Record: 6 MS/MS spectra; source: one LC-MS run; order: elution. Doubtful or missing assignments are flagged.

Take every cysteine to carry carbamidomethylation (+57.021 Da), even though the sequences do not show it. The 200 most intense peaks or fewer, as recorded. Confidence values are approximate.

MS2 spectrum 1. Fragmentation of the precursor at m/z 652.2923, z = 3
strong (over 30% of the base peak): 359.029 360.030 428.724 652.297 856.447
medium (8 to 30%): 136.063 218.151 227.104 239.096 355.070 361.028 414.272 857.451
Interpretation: KSESEKNES(+79.97)PESEPVAK
Match confidence: 30%
Runners-up: KS(+79.97)ESEKNESPESEPVAK, 15%; KSES(+79.97)EKNESPESEPVAK, 10%
These differ only in where the modification sits.
Fragment assignments, assuming the first: y2 at 218.151; int PE at 227.104; y4 at 414.272; y8++ at 428.724; precursor+++ at 652.297; y8 at 856.447; y8 isotope at 857.451

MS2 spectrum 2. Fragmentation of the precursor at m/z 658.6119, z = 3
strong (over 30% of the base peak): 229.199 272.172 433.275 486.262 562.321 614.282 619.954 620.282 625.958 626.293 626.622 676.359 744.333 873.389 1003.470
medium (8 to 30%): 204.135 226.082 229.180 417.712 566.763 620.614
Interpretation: KEDIEEEES(+79.97)ENETKGK
Match confidence: 90%
PTMs: phosphorylation on S9
Mass error: -0.6 ppm
Share of listed intensity explained: 53%
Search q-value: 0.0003
Fragment assignments: y2 at 204.135; y4 at 433.275; b4 at 486.262; y5 at 562.321; y10-H3PO4++ at 566.763; precursor-H3PO4+++ at 625.958; precursor-H3PO4+++ isotope at 626.293; y6 at 676.359; b6 at 744.333; b7 at 873.389; y9-H3PO4 at 1003.470

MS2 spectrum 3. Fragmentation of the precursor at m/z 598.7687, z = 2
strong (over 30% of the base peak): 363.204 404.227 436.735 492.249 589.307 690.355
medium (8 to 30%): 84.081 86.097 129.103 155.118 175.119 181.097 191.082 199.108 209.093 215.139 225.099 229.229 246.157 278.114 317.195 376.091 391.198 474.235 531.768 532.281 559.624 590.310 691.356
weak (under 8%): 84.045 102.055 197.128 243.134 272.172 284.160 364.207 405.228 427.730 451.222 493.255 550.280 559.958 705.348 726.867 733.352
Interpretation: EPS(+79.97)LTGQSAAR
Match confidence: 99%
PTMs: phosphorylation on S3
Mass error: -0.5 ppm
Share of listed intensity explained: 57%
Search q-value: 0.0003
Fragment assignments: imm E-H2O at 84.045; imm L/I at 86.097; a1 at 102.055; y1 at 175.119; int LT-H2O at 197.128; a2 at 199.108; b2-H2O at 209.093; int LT at 215.139; y2 at 246.157; y3 at 317.195; b3-H2O at 376.091; y4 at 404.227; y4 isotope at 405.228; y9-H3PO4++ at 436.735; y5 at 532.281; y6 at 589.307; y6 isotope at 590.310; y7 at 690.355; y7 isotope at 691.356

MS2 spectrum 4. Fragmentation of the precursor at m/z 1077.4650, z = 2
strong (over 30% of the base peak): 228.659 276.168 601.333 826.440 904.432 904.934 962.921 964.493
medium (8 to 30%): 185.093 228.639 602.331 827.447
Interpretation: TEPSSNEELSSS(+79.97)PQPVETR
Match confidence: 25%
Runners-up: TEPSSNEELS(+79.97)SSPQPVETR, 20%; TEPSSNEELSS(+79.97)SPQPVETR, 10%
These differ only in where the modification sits.
Fragment assignments, assuming the first: int PS at 185.093; y2 at 276.168; y5 at 601.333; y5 isotope at 602.331; y7 at 826.440; y7 isotope at 827.447

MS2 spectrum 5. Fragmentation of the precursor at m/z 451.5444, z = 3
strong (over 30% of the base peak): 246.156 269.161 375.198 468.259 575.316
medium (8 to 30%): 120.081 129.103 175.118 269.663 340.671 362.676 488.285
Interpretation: RELS(+79.97)PDSLEAR
Match confidence: 99%
PTMs: phosphorylation on S4
Mass error: -1.4 ppm
Share of listed intensity explained: 59%
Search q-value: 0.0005
Fragment assignments: y1 at 175.118; y2 at 246.156; b6-H3PO4++ at 340.671; y3 at 375.198; b4-H3PO4 at 468.259; y4 at 488.285; y5 at 575.316

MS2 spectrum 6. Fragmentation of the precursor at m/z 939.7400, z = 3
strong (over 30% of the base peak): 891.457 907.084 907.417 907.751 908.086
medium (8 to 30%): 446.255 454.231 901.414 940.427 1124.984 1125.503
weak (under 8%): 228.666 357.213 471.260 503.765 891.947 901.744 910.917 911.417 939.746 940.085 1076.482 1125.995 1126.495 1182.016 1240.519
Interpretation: KLDNPDTDSGEVS(+79.97)EEDDSLASTTRR
Match confidence: 45%
Runners-up: KLDNPDTDS(+79.97)GEVSEEDDSLASTTRR, 40%
These differ only in where the modification sits.
Fragment assignments, assuming the first: b3 at 357.213; y8++ at 446.255; b4-NH3 at 454.231; b4 at 471.260; y9++ at 503.765; precursor-H3PO4+++ at 907.084; precursor-H3PO4+++ isotope at 907.417; precursor-H3PO4+++ 2nd isotope at 907.751; precursor-H3PO4+++ 3rd isotope at 908.086; y17-H3PO4++ at 910.917; y17-H3PO4++ isotope at 911.417; precursor+++ at 939.746; precursor+++ isotope at 940.085; y20-H3PO4++ at 1076.482; y21-H3PO4++ at 1124.984; y22-H3PO4++ at 1182.016

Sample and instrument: Derived from Caenorhabditis elegans. Conditions of this sample: material: whole animals, neuronal proteins labelled by TurboID; genotype: pan-neuronal pkc-1(A160E) gain of function; pan-neuronal TurboID; time: young adult; extract: streptavidin-enriched proteins, phosphopeptides. Enzymatic digestion was performed using trypsin. Fragmentation by HCD; spectra measured on Q Exactive HF.